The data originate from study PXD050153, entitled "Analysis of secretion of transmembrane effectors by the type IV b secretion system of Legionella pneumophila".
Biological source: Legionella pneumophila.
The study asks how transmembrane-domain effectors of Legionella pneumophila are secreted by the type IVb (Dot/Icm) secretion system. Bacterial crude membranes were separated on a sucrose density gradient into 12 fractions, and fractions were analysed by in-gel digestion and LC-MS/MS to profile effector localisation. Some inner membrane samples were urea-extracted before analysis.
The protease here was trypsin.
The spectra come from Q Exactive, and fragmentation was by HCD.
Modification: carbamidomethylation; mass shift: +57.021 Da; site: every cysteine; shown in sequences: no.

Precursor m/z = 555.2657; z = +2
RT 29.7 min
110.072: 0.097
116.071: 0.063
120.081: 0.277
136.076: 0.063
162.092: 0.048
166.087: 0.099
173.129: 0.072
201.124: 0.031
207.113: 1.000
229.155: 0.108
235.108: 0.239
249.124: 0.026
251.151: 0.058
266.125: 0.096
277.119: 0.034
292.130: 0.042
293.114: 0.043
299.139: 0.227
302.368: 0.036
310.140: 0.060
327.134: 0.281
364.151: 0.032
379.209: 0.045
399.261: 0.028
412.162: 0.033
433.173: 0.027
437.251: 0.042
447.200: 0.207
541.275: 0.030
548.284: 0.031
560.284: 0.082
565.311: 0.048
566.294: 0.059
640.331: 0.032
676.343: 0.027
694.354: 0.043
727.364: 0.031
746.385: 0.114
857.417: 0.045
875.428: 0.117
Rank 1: SFESVIHQY
Posterior probability: 90%
Mods: none; Error: -1.9 ppm; Neutral mass: 1108.517 Da; Termini: one end was not made by the enzyme
Annotation:
- 310.140: y2+
- 447.200: y3+
- 560.284: y4+
- 746.385: y6+
- 875.428: y7+
- 235.108: b2+
- 364.151: b3+
- 292.130: y2-H2O+
- 293.114: y2-NH3+
- 857.417: y7-H2O+
- 433.173: b4-H2O+
- 207.113: a2+
- 249.124: int FE-CO
- 251.151: int IH
- 266.125: int HQ
- 277.119: int FE
- 379.209: int IHQ
- 437.251: int SVIH
- 110.072: imm H
- 120.081: imm F
- 136.076: imm Y